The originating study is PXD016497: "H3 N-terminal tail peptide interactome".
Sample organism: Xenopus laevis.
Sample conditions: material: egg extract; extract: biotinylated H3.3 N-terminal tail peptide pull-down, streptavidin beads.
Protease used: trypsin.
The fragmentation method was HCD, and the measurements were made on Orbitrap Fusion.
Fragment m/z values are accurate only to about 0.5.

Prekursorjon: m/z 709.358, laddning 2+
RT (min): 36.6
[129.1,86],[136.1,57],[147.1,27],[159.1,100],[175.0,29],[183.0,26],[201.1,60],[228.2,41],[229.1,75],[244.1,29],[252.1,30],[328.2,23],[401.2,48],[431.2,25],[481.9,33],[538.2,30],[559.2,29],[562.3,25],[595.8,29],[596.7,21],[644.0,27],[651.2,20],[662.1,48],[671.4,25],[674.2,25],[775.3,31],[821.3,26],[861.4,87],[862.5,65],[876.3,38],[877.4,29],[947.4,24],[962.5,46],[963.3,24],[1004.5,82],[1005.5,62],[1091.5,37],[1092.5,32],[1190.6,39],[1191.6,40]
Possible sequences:
* GAVWGATINNDATK 99%
Formula: C61H96N18O21
Explained intensity: 37%
Bond coverage: 8 of 13
Precursor neutral mass: 1416.701 Da
Order not shown by the fragments: G1-A2, N9-T13
Ion assignments: 129.1 b2, 147.1 y1, 159.1 W immonium, 228.2 b3, 595.8 y11++, 662.1 y6, 775.3 y7, 876.3 y8, 947.4 y9, 1004.5 y10, 1005.5 y10 M+1, 1190.6 y11